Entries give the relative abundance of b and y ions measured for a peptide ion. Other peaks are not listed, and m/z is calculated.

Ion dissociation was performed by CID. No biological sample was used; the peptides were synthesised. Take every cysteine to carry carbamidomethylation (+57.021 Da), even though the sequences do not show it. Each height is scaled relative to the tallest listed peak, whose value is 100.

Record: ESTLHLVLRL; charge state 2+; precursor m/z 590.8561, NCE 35
{217.082, 1} <b2>,
{288.203, 11} <y2>,
{307.223, 1} <y5(2+)>,
{318.130, 4} <b3>,
{341.182, 1} <b6(2+)>,
{375.753, 30} <y6(2+)>,
{390.716, 1} <b7(2+)>,
{401.287, 21} <y3>,
{431.214, 2} <b4>,
{432.295, 11} <y7(2+)>,
{447.258, 1} <b8(2+)>,
{482.819, 22} <y8(2+)>,
{500.355, 46} <y4>,
{525.309, 100} <b9(2+)>,
{526.335, 28} <y9(2+)>,
{568.273, 22} <b5>,
{613.440, 56} <y5>,
{681.357, 16} <b6>,
{750.498, 63} <y6>,
{780.425, 11} <b7>,
{863.583, 8} <y7>,
{893.509, 7} <b8>,
{964.630, 3} <y8>,
{1049.610, 1} <b9>,
{1051.662, 1} <y9>

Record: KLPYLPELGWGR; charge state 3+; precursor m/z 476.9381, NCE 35
{170.123, 1} <b3(2+)>,
{175.119, 3} <y1>,
{209.614, 1} <y3(2+)>,
{232.140, 7} <y2>,
{238.124, 2} <y4(2+)>,
{242.186, 3} <b2>,
{294.666, 18} <y5(2+)>,
{308.197, 4} <b5(2+)>,
{339.239, 1} <b3>,
{356.723, 8} <b6(2+)>,
{359.188, 1} <y6(2+)>,
{407.714, 100} <y7(2+)>,
{418.220, 23} <y3>,
{421.245, 14} <b7(2+)>,
{464.256, 24} <y8(2+)>,
{475.241, 1} <y4>,
{502.302, 9} <b4>,
{506.297, 21} <b9(2+)>,
{545.788, 1} <y9(2+)>,
{588.325, 15} <y5>,
{594.314, 10} <y10(2+)>,
{599.337, 9} <b10(2+)>,
{615.386, 54} <b5>,
{627.848, 1} <b11(2+)>,
{650.856, 2} <y11(2+)>,
{712.439, 1} <b6>,
{717.368, 5} <y6>,
{814.421, 7} <y7>,
{841.482, 23} <b7>,
{927.505, 1} <y8>,
{954.566, 2} <b8>,
{1011.587, 1} <b9>

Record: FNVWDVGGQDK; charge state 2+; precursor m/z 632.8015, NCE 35
{262.119, 51} <b2>,
{262.140, 51} <y2>,
{302.158, 1} <y6(2+)>,
{361.187, 24} <b3>,
{390.198, 1} <y3>,
{447.220, 10} <y4>,
{452.712, 1} <y8(2+)>,
{502.246, 17} <y9(2+)>,
{504.241, 41} <y5>,
{547.266, 13} <b4>,
{559.267, 2} <y10(2+)>,
{603.310, 22} <y6>,
{662.293, 8} <b5>,
{718.337, 49} <y7>,
{761.362, 13} <b6>,
{818.383, 6} <b7>,
{875.405, 1} <b8>,
{904.416, 100} <y8>,
{1003.463, 50} <b9>,
{1003.484, 50} <y9>,
{1117.527, 4} <y10>,
{1118.490, 5} <b10>

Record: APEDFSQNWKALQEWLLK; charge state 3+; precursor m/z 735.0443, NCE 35
{260.197, 3} <y2>,
{280.184, 1} <y4(2+)>,
{298.140, 5} <b3>,
{373.281, 2} <y3>,
{408.734, 1} <y6(2+)>,
{413.167, 8} <b4>,
{465.276, 1} <y7(2+)>,
{559.360, 10} <y4>,
{560.235, 10} <b5>,
{564.842, 9} <y9(2+)>,
{602.275, 2} <b10(2+)>,
{637.794, 6} <b11(2+)>,
{647.267, 2} <b6>,
{657.882, 7} <y10(2+)>,
{688.403, 8} <y5>,
{694.336, 2} <b12(2+)>,
{714.904, 17} <y11(2+)>,
{758.365, 2} <b13(2+)>,
{775.326, 2} <b7>,
{778.933, 5} <y12(2+)>,
{816.461, 18} <y6>,
{822.449, 55} <y13(2+)>,
{822.886, 55} <b14(2+)>,
{889.369, 5} <b8>,
{895.983, 60} <y14(2+)>,
{915.926, 3} <b15(2+)>,
{929.545, 13} <y7>,
{953.497, 100} <y15(2+)>,
{972.468, 6} <b16(2+)>,
{1000.583, 27} <y8>,
{1066.544, 12} <y17(2+)>,
{1075.448, 5} <b9>,
{1128.678, 4} <y9>,
{1203.543, 2} <b10>,
{1274.580, 1} <b11>,
{1314.757, 1} <y10>,
{1387.664, 1} <b12>,
{1428.800, 1} <y11>,
{1515.723, 1} <b13>,
{1556.858, 1} <y12>,
{1643.890, 1} <y13>,
{1644.765, 1} <b14>

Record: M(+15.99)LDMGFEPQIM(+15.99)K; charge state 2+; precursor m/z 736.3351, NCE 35
{261.127, 14} <b2>,
{294.148, 12} <y2>,
{376.154, 26} <b3>,
{407.232, 7} <y3>,
{483.242, 1} <y8(2+)>,
{507.194, 16} <b4>,
{535.291, 2} <y4>,
{548.762, 1} <y9(2+)>,
{564.216, 8} <b5>,
{606.275, 2} <y10(2+)>,
{632.344, 100} <y5>,
{662.817, 1} <y11(2+)>,
{711.284, 26} <b6>,
{761.386, 36} <y6>,
{840.327, 54} <b7>,
{908.455, 19} <y7>,
{937.379, 1} <b8>,
{965.476, 54} <y8>,
{1065.438, 8} <b9>,
{1096.517, 27} <y9>,
{1178.522, 14} <b10>,
{1211.543, 28} <y10>,
{1324.628, 1} <y11>,
{1325.557, 10} <b11>

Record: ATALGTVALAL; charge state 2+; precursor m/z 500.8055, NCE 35
{173.092, 1} <b2>,
{203.139, 30} <y2>,
{244.129, 2} <b3>,
{316.223, 17} <y3>,
{357.213, 18} <b4>,
{387.260, 55} <y4>,
{414.235, 13} <b5>,
{486.329, 100} <y5>,
{515.282, 42} <b6>,
{587.376, 16} <y6>,
{614.351, 40} <b7>,
{644.398, 26} <y7>,
{685.388, 22} <b8>,
{757.482, 10} <y8>,
{798.472, 60} <b9>,
{828.519, 1} <y9>,
{869.509, 57} <b10>,
{929.567, 1} <y10>

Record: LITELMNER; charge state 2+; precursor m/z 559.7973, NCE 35
{175.119, 1} <y1>,
{227.175, 20} <b2>,
{275.126, 1} <y4(2+)>,
{304.162, 3} <y2>,
{328.223, 5} <b3>,
{331.668, 1} <y5(2+)>,
{396.189, 1} <y6(2+)>,
{418.204, 17} <y3>,
{446.713, 21} <y7(2+)>,
{457.266, 10} <b4>,
{503.255, 2} <y8(2+)>,
{549.245, 27} <y4>,
{570.350, 5} <b5>,
{662.329, 20} <y5>,
{701.390, 9} <b6>,
{791.372, 14} <y6>,
{815.433, 2} <b7>,
{892.419, 100} <y7>,
{944.476, 1} <b8>,
{1005.503, 1} <y8>

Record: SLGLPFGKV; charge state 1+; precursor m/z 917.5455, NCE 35
{258.145, 1} <b3>,
{303.203, 5} <y3>,
{371.229, 1} <b4>,
{450.271, 4} <y4>,
{468.282, 1} <b5>,
{547.324, 100} <y5>,
{615.350, 6} <b6>,
{660.408, 5} <y6>,
{672.372, 5} <b7>,
{717.429, 24} <y7>,
{800.466, 28} <b8>,
{830.513, 1} <y8>

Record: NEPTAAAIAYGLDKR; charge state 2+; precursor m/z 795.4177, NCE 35
{244.093, 1} <b2>,
{303.214, 15} <y2>,
{341.146, 2} <b3>,
{411.727, 1} <y7(2+)>,
{418.241, 1} <y3>,
{442.193, 1} <b4>,
{468.269, 1} <y8(2+)>,
{513.230, 1} <b5>,
{531.325, 1} <y4>,
{539.306, 1} <y10(2+)>,
{574.825, 3} <y11(2+)>,
{584.267, 2} <b6>,
{588.346, 10} <y5>,
{625.349, 1} <y12(2+)>,
{655.305, 4} <b7>,
{673.875, 100} <y13(2+)>,
{708.362, 1} <b14(2+)>,
{738.396, 3} <y14(2+)>,
{751.410, 16} <y6>,
{768.389, 7} <b8>,
{822.447, 27} <y7>,
{839.426, 3} <b9>,
{935.531, 18} <y8>,
{1002.489, 3} <b10>,
{1006.568, 17} <y9>,
{1059.510, 1} <b11>,
{1077.605, 15} <y10>,
{1148.642, 4} <y11>,
{1172.595, 2} <b12>,
{1249.690, 2} <y12>,
{1287.622, 7} <b13>,
{1346.743, 10} <y13>,
{1415.717, 1} <b14>,
{1475.785, 1} <y14>

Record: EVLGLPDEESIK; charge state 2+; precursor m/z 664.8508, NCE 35
{229.118, 2} <b2>,
{260.197, 1} <y2>,
{342.202, 2} <b3>,
{347.229, 1} <y3>,
{399.224, 4} <b4>,
{409.201, 1} <y7(2+)>,
{476.271, 1} <y4>,
{494.253, 16} <y9(2+)>,
{512.308, 19} <b5>,
{550.795, 20} <y10(2+)>,
{600.330, 1} <y11(2+)>,
{605.314, 1} <y5>,
{609.361, 1} <b6>,
{720.341, 1} <y6>,
{724.388, 1} <b7>,
{817.394, 100} <y7>,
{853.430, 1} <b8>,
{930.478, 5} <y8>,
{982.473, 1} <b9>,
{987.499, 14} <y9>,
{1069.505, 1} <b10>,
{1100.583, 8} <y10>,
{1182.589, 1} <b11>

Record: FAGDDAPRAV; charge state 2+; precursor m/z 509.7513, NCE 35
{189.123, 1} <y2>,
{219.113, 38} <b2>,
{257.161, 1} <y5(2+)>,
{276.134, 5} <b3>,
{314.674, 1} <y6(2+)>,
{345.224, 5} <y3>,
{372.188, 1} <y7(2+)>,
{391.161, 23} <b4>,
{400.698, 3} <y8(2+)>,
{415.693, 2} <b8(2+)>,
{436.217, 6} <y9(2+)>,
{442.277, 68} <y4>,
{451.212, 20} <b9(2+)>,
{513.314, 2} <y5>,
{577.225, 20} <b6>,
{628.341, 32} <y6>,
{674.278, 1} <b7>,
{743.368, 10} <y7>,
{800.390, 100} <y8>,
{830.379, 2} <b8>,
{871.427, 9} <y9>,
{901.416, 2} <b9>

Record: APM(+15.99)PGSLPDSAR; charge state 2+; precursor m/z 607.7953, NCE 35
{175.119, 1} <y1>,
{246.156, 1} <y2>,
{316.133, 5} <b3>,
{333.188, 10} <y3>,
{373.196, 1} <y7(2+)>,
{401.706, 1} <y8(2+)>,
{413.185, 1} <b4>,
{448.215, 1} <y4>,
{450.233, 5} <y9(2+)>,
{470.207, 1} <b5>,
{523.750, 49} <y10(2+)>,
{545.268, 19} <y5>,
{557.239, 2} <b6>,
{572.277, 24} <y11(2+)>,
{658.352, 7} <y6>,
{670.323, 6} <b7>,
{745.384, 5} <y7>,
{767.376, 1} <b8>,
{802.405, 6} <y8>,
{882.403, 8} <b9>,
{899.458, 100} <y9>,
{969.435, 1} <b10>,
{1040.472, 1} <b11>,
{1046.494, 8} <y10>,
{1143.546, 1} <y11>

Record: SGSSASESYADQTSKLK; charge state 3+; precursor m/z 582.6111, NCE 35
{232.093, 4} <b3>,
{238.166, 1} <y4(2+)>,
{260.197, 1} <y2>,
{319.125, 2} <b4>,
{352.719, 2} <y6(2+)>,
{388.292, 1} <y3>,
{390.162, 4} <b5>,
{410.232, 1} <y7(2+)>,
{445.751, 1} <y8(2+)>,
{475.324, 1} <y4>,
{477.194, 1} <b6>,
{527.282, 2} <y9(2+)>,
{570.798, 92} <y10(2+)>,
{576.372, 1} <y5>,
{606.237, 1} <b7>,
{635.320, 9} <y11(2+)>,
{678.836, 41} <y12(2+)>,
{704.430, 1} <y6>,
{714.354, 61} <y13(2+)>,
{743.818, 1} <b15(2+)>,
{757.870, 78} <y14(2+)>,
{800.360, 1} <b16(2+)>,
{801.386, 100} <y15(2+)>,
{819.457, 1} <y7>,
{829.897, 15} <y16(2+)>,
{890.494, 1} <y8>,
{927.369, 1} <b10>,
{1042.396, 1} <b11>,
{1269.632, 1} <y11>